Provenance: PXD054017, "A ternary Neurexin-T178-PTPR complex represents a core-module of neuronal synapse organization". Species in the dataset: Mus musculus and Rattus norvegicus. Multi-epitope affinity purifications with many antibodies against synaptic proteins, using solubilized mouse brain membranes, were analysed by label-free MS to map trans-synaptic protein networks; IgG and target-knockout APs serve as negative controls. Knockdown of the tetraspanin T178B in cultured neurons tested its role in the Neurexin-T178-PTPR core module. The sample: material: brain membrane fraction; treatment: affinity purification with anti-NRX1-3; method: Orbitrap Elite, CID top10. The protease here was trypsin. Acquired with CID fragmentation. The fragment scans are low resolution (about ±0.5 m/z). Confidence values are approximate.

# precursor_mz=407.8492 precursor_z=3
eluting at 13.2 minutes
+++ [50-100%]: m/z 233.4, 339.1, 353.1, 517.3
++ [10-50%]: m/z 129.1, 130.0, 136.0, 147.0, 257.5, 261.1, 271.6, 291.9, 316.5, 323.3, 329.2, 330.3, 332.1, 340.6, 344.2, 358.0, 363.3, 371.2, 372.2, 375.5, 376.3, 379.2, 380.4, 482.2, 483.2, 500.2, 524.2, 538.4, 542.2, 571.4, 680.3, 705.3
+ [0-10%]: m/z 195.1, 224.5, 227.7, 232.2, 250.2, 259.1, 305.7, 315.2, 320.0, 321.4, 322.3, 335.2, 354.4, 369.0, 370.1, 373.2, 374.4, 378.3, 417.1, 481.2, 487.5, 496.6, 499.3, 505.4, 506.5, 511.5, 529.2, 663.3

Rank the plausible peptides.
GHESMYQQNK (98%)

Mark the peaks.
mz,ion
517.3,y4
353.1,b6++
372.2,y3-NH3
340.6,y5++
542.2,b5
371.2,y3-H2O
500.2,y4-NH3
680.3,y5
147.0,y1
524.2,b5-H2O
705.3,b6
271.6,b5++
136.0,imm(Y)
538.4,b9++
261.1,y2
417.1,b7++
481.2,b8++
195.1,b2
373.2,y3-NH3 M+1
505.4,y8-H2O++